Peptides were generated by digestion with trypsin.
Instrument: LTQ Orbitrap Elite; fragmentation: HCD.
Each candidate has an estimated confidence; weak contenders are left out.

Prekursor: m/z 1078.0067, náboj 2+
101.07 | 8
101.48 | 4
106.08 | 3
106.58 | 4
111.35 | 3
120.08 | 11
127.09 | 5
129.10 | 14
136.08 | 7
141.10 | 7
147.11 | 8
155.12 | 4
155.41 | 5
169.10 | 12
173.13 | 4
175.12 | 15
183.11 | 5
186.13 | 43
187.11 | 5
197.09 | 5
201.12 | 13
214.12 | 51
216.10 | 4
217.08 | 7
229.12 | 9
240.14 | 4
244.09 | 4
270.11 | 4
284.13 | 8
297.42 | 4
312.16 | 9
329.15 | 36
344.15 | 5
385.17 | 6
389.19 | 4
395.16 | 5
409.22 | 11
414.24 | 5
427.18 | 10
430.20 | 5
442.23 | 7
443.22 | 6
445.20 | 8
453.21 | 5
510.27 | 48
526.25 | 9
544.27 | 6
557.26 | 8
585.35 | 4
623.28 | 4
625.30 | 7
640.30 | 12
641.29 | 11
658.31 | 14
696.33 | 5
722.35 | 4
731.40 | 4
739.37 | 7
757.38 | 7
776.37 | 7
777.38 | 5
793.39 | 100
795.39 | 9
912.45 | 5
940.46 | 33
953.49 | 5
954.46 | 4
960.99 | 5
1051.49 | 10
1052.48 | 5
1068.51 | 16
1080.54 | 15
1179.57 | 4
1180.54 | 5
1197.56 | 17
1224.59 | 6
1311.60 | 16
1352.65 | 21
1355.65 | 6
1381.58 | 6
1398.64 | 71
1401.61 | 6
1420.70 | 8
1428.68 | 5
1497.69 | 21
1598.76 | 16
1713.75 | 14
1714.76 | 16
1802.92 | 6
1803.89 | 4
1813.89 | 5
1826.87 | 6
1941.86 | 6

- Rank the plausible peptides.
  NVDLDTVSNEQFPADTSFR
Est. probability: 0.99

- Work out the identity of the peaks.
  Q immonium 101.07
F immonium 120.08
PA-CO internal 141.10
PA internal 169.10
TV-CO internal 173.13
y1 175.12
TV-H2O internal 183.11
a2 186.13
VS internal 187.11
b2-NH3 197.09
TV internal 201.12
b2 214.12
NE-CO internal 216.10
DT internal 217.08
DL internal 229.12
NE internal 244.09
PAD internal 284.13
b3 329.15
DLD internal 344.15
y3 409.22
a4 414.24
VSNE internal 430.20
b4 442.23
VDLD internal 443.22
y4 510.27
y9-NH3^2 526.25
b5 557.26
y5 625.30
b6-H2O 640.30
b6 658.31
y6 696.33
b7-H2O 739.37
b7 757.38
y7-NH3 776.37
y7 793.39
y8 940.46
y9-NH3 1051.49
y9 1068.51
y10-NH3 1180.54
y10 1197.56
y11 1311.60
y12 1398.64
y13 1497.69
y14 1598.76
y16 1826.87

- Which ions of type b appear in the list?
  b2, b3, b4, b5, b6 and b7.

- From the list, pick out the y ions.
  y1, y3, y4, y5, y6, y7, y8, y9, y10, y11, y12, y13, y14 and y16.

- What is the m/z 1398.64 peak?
  Ion y12 is the peak at m/z 1398.64: the last 12 residues (SNEQFPADTSFR), charge 1+.